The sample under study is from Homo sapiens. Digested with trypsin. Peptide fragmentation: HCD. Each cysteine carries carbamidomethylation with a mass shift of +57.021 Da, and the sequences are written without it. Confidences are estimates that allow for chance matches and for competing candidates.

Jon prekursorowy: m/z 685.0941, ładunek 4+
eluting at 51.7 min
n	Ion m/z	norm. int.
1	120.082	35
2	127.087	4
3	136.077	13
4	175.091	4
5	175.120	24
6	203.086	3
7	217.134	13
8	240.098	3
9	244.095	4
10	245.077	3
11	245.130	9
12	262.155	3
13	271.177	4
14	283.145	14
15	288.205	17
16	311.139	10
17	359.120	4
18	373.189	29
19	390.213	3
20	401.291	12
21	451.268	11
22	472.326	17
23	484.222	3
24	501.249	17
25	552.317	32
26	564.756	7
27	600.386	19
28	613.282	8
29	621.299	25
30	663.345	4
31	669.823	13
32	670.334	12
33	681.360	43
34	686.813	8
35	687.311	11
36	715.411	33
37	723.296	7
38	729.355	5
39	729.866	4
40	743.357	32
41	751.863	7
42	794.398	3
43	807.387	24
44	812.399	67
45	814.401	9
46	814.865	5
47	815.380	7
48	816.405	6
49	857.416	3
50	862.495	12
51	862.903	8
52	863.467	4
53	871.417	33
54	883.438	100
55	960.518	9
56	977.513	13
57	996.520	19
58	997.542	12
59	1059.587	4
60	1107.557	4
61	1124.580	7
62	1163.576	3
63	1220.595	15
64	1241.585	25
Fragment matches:
- imm(F), 120.082
- imm(Y), 136.077
- int(AM-28), 175.091
- y1, 175.120
- int(AM), 203.086
- int(PF-28), 217.134
- int(DE), 245.077
- int(PF), 245.130
- y2-17, 271.177
- y2, 288.205
- int(PFQ), 373.189
- y3, 451.268
- int(PFQQ), 501.249
- y4, 552.317
- b9^2, 564.756
- b10^2, 621.299
- y5-18, 663.345
- b11^2, 669.823
- y5, 681.360
- b18^3, 729.355
- b12^2, 743.357
- y6-18, 794.398
- b13^2, 807.387
- y6, 812.399
- b14-17^2, 862.903
- b14^2, 871.417
- y7, 883.438
- y8, 996.520
- y9-17, 1107.557
- y9, 1124.580
- b10, 1241.585
Candidate: VDDEEKQHFIPFQQIAMETYIR
Probability: 0.99
Not ruled out: none close
Mods: none
Elemental formula: C123H185N31O38S
Theoretical neutral mass: 2736.3218 Da
Bonds covered: 13 of 21
From protein: Dedicator of cytokinesis protein 5 (DOCK5, Q9H7D0)
Residues: 337-358
Protein's organism: Homo sapiens
Precursor neutral mass: 2736.347 Da
Order not fixed by the main ion series: V1-F9